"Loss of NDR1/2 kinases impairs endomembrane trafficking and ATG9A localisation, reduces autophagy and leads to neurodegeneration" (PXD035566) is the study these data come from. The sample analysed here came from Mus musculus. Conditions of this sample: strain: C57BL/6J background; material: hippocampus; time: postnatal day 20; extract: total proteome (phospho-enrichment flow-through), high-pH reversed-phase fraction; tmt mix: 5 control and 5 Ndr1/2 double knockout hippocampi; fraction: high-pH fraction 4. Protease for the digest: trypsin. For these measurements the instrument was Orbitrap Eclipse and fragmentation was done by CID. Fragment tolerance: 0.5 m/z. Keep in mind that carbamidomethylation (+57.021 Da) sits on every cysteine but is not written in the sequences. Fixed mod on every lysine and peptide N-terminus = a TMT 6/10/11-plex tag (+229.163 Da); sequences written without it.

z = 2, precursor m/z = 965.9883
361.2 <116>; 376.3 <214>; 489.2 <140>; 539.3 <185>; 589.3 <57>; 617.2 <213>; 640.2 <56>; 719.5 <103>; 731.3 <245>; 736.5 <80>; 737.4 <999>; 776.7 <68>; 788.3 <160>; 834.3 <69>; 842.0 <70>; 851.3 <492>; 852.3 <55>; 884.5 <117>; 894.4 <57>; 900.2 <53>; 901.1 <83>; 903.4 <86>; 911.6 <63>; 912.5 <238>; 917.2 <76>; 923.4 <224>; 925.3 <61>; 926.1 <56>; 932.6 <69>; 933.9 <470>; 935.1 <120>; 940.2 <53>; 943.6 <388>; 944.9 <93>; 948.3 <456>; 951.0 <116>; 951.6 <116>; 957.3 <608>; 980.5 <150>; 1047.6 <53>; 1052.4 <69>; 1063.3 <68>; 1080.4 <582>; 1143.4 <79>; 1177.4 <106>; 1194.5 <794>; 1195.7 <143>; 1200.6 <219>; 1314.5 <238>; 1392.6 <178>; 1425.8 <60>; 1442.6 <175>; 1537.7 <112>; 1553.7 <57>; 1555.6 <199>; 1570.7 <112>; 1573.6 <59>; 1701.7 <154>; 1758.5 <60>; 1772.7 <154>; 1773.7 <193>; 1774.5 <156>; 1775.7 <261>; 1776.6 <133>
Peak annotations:
376.3: y1 +K
539.3: y2 +Y
640.2: y3 +T
737.4: y4 +P
851.3: y5 +N
980.5: y6 +E
1143.4: y7 +Y
1200.6: y8 +G
1314.5: y9 +N
1442.6: y10 +Q
1570.7: y11 +Q
361.2: b1 +M
489.2: b2 +Q
617.2: b3 +Q
731.3: b4 +N
788.3: b5 +G
1080.4: b7 +YE
1194.5: b8 +N
1392.6: b10 +PT
1555.6: b11 +Y
834.3: y5-NH3
1553.7: y11-NH3
776.7: y11-H2O^2+
1063.3: b7-NH3
1177.4: b8-NH3
589.3: a3
923.4: a6
1052.4: a7
957.3: precursor-H2O^2+
852.3: y5 isotope
1195.7: b8 isotope
Peptide matches:
* MQQNGYENPTYK: 0.99
Precursor mass error: -2.1 ppm; Species: Mus musculus; Observed mass: 1929.962 Da; Stretches of unproven order: none